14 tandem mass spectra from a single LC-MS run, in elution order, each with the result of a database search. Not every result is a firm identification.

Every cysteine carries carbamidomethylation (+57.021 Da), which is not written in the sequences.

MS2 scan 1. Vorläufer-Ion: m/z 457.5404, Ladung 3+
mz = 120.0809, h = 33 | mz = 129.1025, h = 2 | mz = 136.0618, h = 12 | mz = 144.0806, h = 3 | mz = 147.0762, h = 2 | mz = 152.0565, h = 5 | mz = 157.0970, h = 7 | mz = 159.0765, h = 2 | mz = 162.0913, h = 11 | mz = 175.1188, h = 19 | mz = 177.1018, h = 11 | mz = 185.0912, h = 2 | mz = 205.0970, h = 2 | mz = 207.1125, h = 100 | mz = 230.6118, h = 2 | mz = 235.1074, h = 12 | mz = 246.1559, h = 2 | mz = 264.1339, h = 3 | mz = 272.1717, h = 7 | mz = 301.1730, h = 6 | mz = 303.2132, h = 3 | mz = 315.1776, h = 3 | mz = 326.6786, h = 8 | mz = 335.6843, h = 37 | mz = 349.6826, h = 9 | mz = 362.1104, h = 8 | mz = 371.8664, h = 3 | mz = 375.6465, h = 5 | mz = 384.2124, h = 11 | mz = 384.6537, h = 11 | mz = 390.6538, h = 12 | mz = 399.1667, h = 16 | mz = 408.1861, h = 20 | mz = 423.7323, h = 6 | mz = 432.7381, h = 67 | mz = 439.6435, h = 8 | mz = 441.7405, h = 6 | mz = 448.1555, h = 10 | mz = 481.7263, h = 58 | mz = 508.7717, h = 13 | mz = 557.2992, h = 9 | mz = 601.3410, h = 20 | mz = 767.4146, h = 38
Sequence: SFSSPPS[+79.9663]PSNKR
How sure: almost certain
Precursor mass error: -2.5 ppm
Intensity explained: 67%
Backbone bonds with an ion: 5 of 11
Protein match: Uncharacterized protein C6orf132 (C6orf132, Q5T0Z8)
Species: Homo sapiens
Fragment ions: a2 207.1125, y8-H3PO4^2 432.7381, y8^2 481.7263, y7-H3PO4 767.4146, y6-H3PO4^2 335.6843, imm F 120.0809, y5 601.3410, y1 175.1188, b2 235.1074, y7-H3PO4^2 384.2124, internal-PPS[+79.9663] 362.1104, internal-SP-CO 157.0970, y5^2 301.1730, y2 303.2132, internal-SP 185.0912

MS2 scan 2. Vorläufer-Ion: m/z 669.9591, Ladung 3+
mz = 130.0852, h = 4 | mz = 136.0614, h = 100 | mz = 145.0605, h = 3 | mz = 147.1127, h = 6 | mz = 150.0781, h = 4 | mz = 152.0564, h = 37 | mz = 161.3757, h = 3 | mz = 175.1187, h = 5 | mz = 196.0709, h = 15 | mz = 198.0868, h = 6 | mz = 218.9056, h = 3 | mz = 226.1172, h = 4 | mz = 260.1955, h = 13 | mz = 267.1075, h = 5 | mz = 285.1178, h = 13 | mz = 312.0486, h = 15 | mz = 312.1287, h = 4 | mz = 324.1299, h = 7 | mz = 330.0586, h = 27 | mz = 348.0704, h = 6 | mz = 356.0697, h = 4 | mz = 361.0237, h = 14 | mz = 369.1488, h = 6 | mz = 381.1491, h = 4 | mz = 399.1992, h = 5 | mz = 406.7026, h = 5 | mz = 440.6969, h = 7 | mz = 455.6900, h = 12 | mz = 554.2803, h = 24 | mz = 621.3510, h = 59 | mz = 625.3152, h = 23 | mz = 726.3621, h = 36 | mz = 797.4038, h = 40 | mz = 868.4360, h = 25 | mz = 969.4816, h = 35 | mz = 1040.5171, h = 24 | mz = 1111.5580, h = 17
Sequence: GSS[+79.9663]AGGGGSGAAAATAATAGGQHR
How sure: about even
Next best: GSSAGGGGS[+79.9663]GAAAATAATAGGQHR (less likely); GS[+79.9663]SAGGGGSGAAAATAATAGGQHR (less likely)
The peaks do not settle the modification site.
Protein match: Interferon-related developmental regulator 1 (IFRD1, O00458)
Species: Homo sapiens
Fragment ions, taking the likeliest candidate: y8 797.4038, y7 726.3621, y10 969.4816, y9 868.4360, y5 554.2803, y11 1040.5171, y6 625.3152, y12 1111.5580, b4-H3PO4 285.1178, y8^2 399.1992, y1 175.1187, b2 145.0605

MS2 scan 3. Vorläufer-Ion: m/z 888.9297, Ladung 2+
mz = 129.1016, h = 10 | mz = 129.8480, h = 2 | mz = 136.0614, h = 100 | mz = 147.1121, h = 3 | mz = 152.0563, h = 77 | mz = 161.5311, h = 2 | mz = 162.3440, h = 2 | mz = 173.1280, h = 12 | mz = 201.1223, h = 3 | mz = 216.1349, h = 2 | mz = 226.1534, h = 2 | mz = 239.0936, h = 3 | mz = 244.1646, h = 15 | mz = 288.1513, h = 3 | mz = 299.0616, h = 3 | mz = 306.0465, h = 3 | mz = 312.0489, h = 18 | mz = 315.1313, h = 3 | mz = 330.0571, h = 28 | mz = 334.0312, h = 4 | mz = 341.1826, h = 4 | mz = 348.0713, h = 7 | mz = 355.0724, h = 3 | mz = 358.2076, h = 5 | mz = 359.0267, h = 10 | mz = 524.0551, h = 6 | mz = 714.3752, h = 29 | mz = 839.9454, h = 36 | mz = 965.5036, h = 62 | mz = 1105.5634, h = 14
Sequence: SISASKAS[+79.9663]PPGDLQNPK
How sure: almost certain
Precursor mass error: -0.4 ppm
Intensity explained: 42%
Backbone bonds with an ion: 7 of 16
Protein match: DNA fragmentation factor subunit alpha (DFFA, O00273)
Species: Homo sapiens
Fragment ions: y9 965.5036, precursor-H3PO4^2 839.9454, y6 714.3752, y2 244.1646, y11-H3PO4 1105.5634, a2 173.1280, y1-H2O 129.1016, y3 358.2076, b4-H2O 341.1826, y1 147.1121, b3 288.1513, b2 201.1223, y2-H2O 226.1534

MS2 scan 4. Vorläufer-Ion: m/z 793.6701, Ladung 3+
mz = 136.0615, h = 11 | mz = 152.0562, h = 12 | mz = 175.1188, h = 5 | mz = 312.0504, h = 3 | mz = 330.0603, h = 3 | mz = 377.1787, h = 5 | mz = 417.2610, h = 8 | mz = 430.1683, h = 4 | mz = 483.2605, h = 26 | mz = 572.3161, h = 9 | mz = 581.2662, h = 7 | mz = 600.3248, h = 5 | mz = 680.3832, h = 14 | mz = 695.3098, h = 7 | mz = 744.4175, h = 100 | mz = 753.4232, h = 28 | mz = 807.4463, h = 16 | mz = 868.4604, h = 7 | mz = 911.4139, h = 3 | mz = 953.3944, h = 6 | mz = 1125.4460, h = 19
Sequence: IRNS[+79.9663]FVNNTQGDEENGFSDR
How sure: highly likely
Precursor mass error: -1.7 ppm
Intensity explained: 19%
Backbone bonds with an ion: 7 of 19
Protein match: Rho GTPase-activating protein 5 (ARHGAP5, Q13017)
Species: Homo sapiens
Fragment ions: y10 1125.4460, y6 695.3098, y5 581.2662, y8 953.3944, b5-H3PO4 600.3248, y3 377.1787, y1 175.1188, b7 911.4139

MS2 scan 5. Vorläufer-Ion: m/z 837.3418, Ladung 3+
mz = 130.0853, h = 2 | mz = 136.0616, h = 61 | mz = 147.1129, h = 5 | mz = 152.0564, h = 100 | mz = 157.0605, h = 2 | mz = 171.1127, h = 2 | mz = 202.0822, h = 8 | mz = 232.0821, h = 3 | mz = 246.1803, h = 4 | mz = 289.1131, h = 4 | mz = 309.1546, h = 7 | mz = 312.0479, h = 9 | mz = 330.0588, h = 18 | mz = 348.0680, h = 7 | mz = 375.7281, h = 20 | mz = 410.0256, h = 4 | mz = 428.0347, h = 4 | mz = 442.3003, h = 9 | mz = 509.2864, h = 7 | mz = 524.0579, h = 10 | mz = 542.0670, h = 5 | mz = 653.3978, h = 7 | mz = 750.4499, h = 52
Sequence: SNSQS[+79.9663]DSHDEEVS[+79.9663]PTPPNPVVK
How sure: less likely
Next best: SNSQSDS[+79.9663]HDEEVS[+79.9663]PTPPNPVVK (less likely); SNSQSDSHDEEVS[+79.9663]PT[+79.9663]PPNPVVK (less likely)
The peaks do not settle the modification site.
Fragment ions, taking the likeliest candidate: y7 750.4499, y7^2 375.7281, y4 442.3003, b2 202.0822, internal-PPN 309.1546, y10-H3PO4^2 509.2864, y6 653.3978, y1 147.1129, y2 246.1803, b3 289.1131, y1-NH3 130.0853

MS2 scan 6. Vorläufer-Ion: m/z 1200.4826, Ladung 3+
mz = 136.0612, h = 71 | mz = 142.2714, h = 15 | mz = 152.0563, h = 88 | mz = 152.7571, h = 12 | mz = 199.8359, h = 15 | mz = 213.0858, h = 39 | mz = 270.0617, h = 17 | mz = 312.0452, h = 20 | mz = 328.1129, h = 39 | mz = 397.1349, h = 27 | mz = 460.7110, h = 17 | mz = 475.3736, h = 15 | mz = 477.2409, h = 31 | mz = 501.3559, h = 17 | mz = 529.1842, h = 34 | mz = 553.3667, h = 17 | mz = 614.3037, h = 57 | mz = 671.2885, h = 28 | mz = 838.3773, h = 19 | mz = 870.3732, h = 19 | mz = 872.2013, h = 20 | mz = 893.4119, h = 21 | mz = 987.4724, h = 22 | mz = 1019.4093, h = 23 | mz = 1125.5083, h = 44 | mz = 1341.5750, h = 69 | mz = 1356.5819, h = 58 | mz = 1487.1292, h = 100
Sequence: DPDSNPYSLLDNTES[+79.9663]DQTADTDASESHHSTNR
How sure: less likely
Next best: DPDSNPYS[+79.9663]LLDNTESDQTADTDASESHHSTNR (less likely); DPDSNPYSLLDNTESDQT[+79.9663]ADTDASESHHSTNR (less likely); DPDSNPYSLLDNT[+79.9663]ESDQTADTDASESHHSTNR (less likely)
The peaks do not settle the modification site.
Protein match: RNA-binding protein FXR1 (FXR1, P51114)
Species: Homo sapiens
Fragment ions, taking the likeliest candidate: y27-H3PO4^2 1487.1292, y12 1341.5750, y5 614.3037, y10 1125.5083, b2 213.0858, b3 328.1129, b5 529.1842, y4 477.2409, y12^2 671.2885, b4-H2O 397.1349, y16-NH3^2 870.3732, y7 838.3773

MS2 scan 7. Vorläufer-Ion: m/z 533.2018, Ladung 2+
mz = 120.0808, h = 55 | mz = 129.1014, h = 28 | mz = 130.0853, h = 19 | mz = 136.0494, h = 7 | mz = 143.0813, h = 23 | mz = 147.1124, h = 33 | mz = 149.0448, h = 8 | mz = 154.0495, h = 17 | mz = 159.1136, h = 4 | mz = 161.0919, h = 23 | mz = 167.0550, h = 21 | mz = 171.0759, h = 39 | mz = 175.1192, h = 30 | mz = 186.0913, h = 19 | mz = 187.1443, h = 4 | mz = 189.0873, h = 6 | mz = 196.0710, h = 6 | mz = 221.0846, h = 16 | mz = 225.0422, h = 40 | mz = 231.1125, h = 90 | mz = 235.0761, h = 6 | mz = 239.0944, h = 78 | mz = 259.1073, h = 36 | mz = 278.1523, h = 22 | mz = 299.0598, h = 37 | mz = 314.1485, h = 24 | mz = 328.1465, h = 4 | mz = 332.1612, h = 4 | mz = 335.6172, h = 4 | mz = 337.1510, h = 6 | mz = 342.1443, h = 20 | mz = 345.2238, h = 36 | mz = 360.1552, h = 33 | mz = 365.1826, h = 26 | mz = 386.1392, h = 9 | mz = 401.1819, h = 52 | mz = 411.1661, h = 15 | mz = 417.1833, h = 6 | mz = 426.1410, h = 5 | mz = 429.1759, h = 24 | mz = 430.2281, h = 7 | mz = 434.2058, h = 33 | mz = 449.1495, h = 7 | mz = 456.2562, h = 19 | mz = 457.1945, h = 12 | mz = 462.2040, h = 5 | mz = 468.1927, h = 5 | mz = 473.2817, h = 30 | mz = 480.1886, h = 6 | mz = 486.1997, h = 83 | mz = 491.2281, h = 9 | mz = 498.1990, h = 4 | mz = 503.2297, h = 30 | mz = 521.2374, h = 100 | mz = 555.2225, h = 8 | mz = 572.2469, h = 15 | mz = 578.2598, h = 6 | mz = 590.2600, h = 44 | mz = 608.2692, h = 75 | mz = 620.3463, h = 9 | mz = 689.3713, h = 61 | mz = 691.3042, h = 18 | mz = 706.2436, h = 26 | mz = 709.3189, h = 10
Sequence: [-17.0265]-QFTSSS[+79.9663]SMK
How sure: more likely than not
Next best: [-17.0265]-QFTSS[+79.9663]SSMK (less likely)
The peaks do not settle the modification site.
Fragment ions, taking the likeliest candidate: y5-H3PO4 521.2374, a2 231.1125, y6-H3PO4 608.2692, imm F 120.0808, b2 259.1073, b3 360.1552, y1 147.1124, y4-H3PO4 434.2058, y1-H2O 129.1014, y3 365.1826, y6 706.2436, b4-H2O 429.1759, y2 278.1523, b3-H2O 342.1443, y1-NH3 130.0853, y7-H3PO4 709.3189, a3 332.1612

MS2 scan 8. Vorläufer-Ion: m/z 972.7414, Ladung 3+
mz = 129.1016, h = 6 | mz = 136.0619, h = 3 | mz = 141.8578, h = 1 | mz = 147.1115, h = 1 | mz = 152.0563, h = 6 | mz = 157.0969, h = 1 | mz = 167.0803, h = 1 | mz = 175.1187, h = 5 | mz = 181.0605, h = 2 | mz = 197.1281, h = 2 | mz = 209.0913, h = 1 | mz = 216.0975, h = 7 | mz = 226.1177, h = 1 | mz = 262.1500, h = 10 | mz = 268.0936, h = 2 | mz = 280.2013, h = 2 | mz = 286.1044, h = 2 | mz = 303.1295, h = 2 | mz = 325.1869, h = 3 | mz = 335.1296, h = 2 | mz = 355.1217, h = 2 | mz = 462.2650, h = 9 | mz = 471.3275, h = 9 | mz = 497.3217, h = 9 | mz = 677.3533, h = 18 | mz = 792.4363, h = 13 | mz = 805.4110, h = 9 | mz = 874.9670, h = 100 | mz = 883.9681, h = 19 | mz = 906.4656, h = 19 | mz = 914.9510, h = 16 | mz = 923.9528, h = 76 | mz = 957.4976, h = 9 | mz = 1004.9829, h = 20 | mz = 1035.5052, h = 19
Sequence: SQSS[+79.9663]EGVSSLSSS[+79.9663]PSNSLETQSQSLSR
How sure: less likely
Next best: SQSSEGVS[+79.9663]SLSSS[+79.9663]PSNSLETQSQSLSR (less likely); SQSS[+79.9663]EGVSSLSSSPSNS[+79.9663]LETQSQSLSR (less likely); SQSSEGVSSLSSS[+79.9663]PSNS[+79.9663]LETQSQSLSR (less likely)
The peaks do not settle the modification site.
Fragment ions, taking the likeliest candidate: y8 906.4656, y9 1035.5052, y6 677.3533, y2 262.1500, y4 462.2650, y7 805.4110, b2 216.0975, y1 175.1187, b3 303.1295, b3-NH3 286.1044

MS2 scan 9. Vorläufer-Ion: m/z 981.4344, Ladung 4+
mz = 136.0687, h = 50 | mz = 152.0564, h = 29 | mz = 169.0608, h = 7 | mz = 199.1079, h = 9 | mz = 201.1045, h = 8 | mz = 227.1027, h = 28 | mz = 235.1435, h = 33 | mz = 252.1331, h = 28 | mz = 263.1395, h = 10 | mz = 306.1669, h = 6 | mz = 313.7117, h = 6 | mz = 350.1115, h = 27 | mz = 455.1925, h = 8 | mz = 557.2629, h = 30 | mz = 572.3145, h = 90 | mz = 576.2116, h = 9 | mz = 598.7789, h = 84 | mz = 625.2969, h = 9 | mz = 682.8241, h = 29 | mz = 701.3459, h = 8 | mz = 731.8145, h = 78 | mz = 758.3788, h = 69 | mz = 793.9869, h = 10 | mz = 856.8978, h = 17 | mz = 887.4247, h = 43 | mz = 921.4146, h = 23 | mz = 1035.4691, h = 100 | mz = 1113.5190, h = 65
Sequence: YVEPPEMIGPMRPEQFSDEVEPAT[+79.9663]PEEGEPATQR
How sure: highly likely
Precursor mass error: -0.8 ppm
Intensity explained: 67%
Backbone bonds with an ion: 7 of 33
Fragment ions: y5 572.3145, y11-H3PO4^2 598.7789, y13^2 731.8145, y7 758.3788, b10 1113.5190, y8 887.4247, a2 235.1435, y10^2 557.2629, y13-H3PO4^2 682.8241, internal-EP 227.1027, internal-PAT[+79.9663] 350.1115, b2 263.1395, internal-EP-CO 199.1079, internal-PPEMIG 625.2969, internal-PPEM 455.1925

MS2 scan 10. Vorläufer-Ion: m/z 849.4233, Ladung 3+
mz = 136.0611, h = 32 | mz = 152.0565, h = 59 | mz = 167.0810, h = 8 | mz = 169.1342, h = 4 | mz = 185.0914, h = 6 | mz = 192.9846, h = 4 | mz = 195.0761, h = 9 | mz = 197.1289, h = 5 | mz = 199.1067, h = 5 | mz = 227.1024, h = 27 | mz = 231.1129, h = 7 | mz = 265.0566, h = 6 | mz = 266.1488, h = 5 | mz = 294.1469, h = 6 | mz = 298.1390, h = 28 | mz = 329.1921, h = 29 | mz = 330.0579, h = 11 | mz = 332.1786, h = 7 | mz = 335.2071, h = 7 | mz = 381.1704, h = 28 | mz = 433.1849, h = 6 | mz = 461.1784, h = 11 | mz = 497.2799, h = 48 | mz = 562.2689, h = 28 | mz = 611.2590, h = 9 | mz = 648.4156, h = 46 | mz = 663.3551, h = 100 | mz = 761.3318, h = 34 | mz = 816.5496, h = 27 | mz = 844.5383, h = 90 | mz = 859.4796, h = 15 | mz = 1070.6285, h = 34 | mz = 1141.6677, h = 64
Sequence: RPLPALPVPEAPSPS[+79.9663]PVPS[+79.9663]PAPGR
How sure: highly likely
Precursor mass error: -0.6 ppm
Intensity explained: 79%
Backbone bonds with an ion: 8 of 23
Protein match: Embryonal Fyn-associated substrate (EFS, O43281)
Species: Homo sapiens
Fragment ions: y7-H3PO4 663.3551, b8 844.5383, b11 1141.6677, y5 497.2799, b6 648.4156, y7 761.3318, b10 1070.6285, y3 329.1921, y7^2 381.1704, y11-H3PO4^2 562.2689, internal-PEA 298.1390, internal-PE 227.1024, y9-H3PO4 859.4796, internal-PS[+79.9663]PV 461.1784, y11^2 611.2590, internal-PS-H2O 167.0810, y7-H3PO4^2 332.1786, internal-PS 185.0914, internal-PS[+79.9663] 265.0566, internal-PAP 266.1488, internal-PV 197.1289, internal-PE-CO 199.1067, internal-PV-CO 169.1342

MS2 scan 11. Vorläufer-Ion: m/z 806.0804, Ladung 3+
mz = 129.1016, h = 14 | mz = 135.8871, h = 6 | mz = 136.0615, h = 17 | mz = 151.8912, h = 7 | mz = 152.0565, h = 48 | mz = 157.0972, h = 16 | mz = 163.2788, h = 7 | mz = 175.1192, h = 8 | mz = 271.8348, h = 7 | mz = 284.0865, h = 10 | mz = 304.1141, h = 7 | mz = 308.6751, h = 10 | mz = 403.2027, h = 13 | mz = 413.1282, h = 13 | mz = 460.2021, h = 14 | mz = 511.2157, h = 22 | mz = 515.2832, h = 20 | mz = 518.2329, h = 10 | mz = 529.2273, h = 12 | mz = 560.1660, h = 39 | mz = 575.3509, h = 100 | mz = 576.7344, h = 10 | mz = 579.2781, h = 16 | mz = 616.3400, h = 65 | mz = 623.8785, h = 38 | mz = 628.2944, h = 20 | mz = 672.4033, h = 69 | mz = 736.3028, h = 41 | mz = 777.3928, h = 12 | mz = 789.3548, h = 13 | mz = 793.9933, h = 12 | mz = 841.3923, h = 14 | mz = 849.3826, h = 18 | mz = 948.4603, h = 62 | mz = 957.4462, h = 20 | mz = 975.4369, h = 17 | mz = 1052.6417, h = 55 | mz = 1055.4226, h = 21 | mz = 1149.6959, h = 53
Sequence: S[+79.9663]PSDPSHVSVPPPPLLLPAATTR
How sure: more likely than not
Next best: SPS[+79.9663]DPSHVSVPPPPLLLPAATTR (less likely); SPSDPS[+79.9663]HVSVPPPPLLLPAATTR (less likely)
The peaks do not settle the modification site.
Protein match: Polyhomeotic-like protein 3 (PHC3, Q8NDX5)
Species: Homo sapiens
Fragment ions, taking the likeliest candidate: y11^2 575.3509, y13^2 672.4033, y6 616.3400, y10 1052.6417, y11 1149.6959, y12^2 623.8785, b10-H2O 1055.4226, b8-H3PO4 789.3548, y6^2 308.6751, b11-H2O^2 576.7344, y1 175.1192

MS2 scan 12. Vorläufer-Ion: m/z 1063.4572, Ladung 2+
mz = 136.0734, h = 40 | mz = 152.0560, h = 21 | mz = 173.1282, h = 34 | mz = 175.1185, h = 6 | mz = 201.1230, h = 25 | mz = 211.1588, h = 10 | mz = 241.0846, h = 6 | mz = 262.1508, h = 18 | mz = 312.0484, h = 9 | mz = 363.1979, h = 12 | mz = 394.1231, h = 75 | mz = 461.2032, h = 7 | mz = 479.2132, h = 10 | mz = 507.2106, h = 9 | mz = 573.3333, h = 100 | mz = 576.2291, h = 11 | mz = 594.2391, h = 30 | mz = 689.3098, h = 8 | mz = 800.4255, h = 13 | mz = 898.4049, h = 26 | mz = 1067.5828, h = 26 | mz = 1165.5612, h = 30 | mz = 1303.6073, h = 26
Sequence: SIYDDISS[+79.9663]PGLGST[+79.9663]PLTSR
How sure: more likely than not
Next best: SIYDDISS[+79.9663]PGLGS[+79.9663]TPLTSR (less likely); SIYDDIS[+79.9663]SPGLGST[+79.9663]PLTSR (less likely)
The peaks do not settle the modification site.
Protein match: Nucleoporin NUP35 (NUP35, Q8NFH5)
Species: Homo sapiens
Fragment ions, taking the likeliest candidate: y5 573.3333, internal-YDD 394.1231, imm Y 136.0734, a2 173.1282, b5 594.2391, y11 1165.5612, y8 898.4049, y11-H3PO4 1067.5828, b2 201.1230, y2 262.1508, y8-H3PO4 800.4255, y3 363.1979, b5-H2O 576.2291, b4 479.2132, internal-IYDD 507.2106, b6-H2O 689.3098, b4-H2O 461.2032, y1 175.1185

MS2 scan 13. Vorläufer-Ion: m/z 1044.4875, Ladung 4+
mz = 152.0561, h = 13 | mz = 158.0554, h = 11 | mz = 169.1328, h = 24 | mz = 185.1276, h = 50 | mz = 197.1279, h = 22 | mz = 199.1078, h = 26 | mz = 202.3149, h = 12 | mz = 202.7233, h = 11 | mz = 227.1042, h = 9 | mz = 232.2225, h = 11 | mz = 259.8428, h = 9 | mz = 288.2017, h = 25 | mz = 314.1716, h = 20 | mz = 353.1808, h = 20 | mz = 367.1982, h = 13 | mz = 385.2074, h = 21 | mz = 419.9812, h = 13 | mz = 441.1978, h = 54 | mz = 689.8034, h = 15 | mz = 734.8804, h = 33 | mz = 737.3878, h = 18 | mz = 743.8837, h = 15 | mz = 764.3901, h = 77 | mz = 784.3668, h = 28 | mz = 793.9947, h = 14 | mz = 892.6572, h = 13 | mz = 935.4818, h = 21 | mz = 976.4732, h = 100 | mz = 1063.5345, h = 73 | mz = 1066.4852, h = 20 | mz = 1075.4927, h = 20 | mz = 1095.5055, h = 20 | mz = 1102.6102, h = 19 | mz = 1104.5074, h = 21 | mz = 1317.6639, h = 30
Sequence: LAEAPSPAPTPSPTPVEDLGPQTSTS[+79.9663]PGRLS[+79.9663]PDFAEELR
How sure: less likely
Next best: LAEAPSPAPTPSPTPVEDLGPQTS[+79.9663]TSPGRLS[+79.9663]PDFAEELR (less likely); LAEAPSPAPTPSPTPVEDLGPQTS[+79.9663]TS[+79.9663]PGRLSPDFAEELR (less likely); LAEAPSPAPTPSPTPVEDLGPQT[+79.9663]STSPGRLS[+79.9663]PDFAEELR (less likely)
The peaks do not settle the modification site.
Fragment ions, taking the likeliest candidate: y8 976.4732, y6 764.3901, internal-PVED 441.1978, b2 185.1276, y13-H3PO4^2 734.8804, b14 1317.6639, internal-PT 199.1078, y2 288.2017, internal-PV-CO 169.1328, internal-PV 197.1279, b10 935.4818, b4 385.2074, b3 314.1716, y19-H3PO4^2 1075.4927, internal-APSP 353.1808, b8 737.3878, b4-H2O 367.1982

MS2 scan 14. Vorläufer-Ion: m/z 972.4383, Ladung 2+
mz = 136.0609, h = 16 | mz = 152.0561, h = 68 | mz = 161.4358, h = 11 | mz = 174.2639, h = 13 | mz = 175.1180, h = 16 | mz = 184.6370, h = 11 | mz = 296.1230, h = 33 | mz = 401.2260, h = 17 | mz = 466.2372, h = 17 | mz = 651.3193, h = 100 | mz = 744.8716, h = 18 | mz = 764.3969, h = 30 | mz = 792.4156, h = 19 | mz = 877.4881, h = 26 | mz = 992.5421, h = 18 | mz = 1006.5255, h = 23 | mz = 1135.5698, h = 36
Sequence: S[+79.9663]PENSTLEEILGQYQR
How sure: more likely than not
Next best: SPENS[+79.9663]TLEEILGQYQR (less likely); SPENST[+79.9663]LEEILGQYQR (less likely)
The peaks do not settle the modification site.
Protein match: Serologically defined colon cancer antigen 8 (SDCCAG8, Q86SQ7)
Species: Homo sapiens
Fragment ions, taking the likeliest candidate: y5 651.3193, y9 1135.5698, b3-H3PO4 296.1230, y6 764.3969, y7 877.4881, y8 1006.5255, y3 466.2372, y1 175.1180

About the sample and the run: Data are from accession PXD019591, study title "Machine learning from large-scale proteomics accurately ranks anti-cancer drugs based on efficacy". The specimen is from Homo sapiens. The sample: material: cancer cell line. Proteolysis: trypsin. The mass spectrometer was Q Exactive Plus.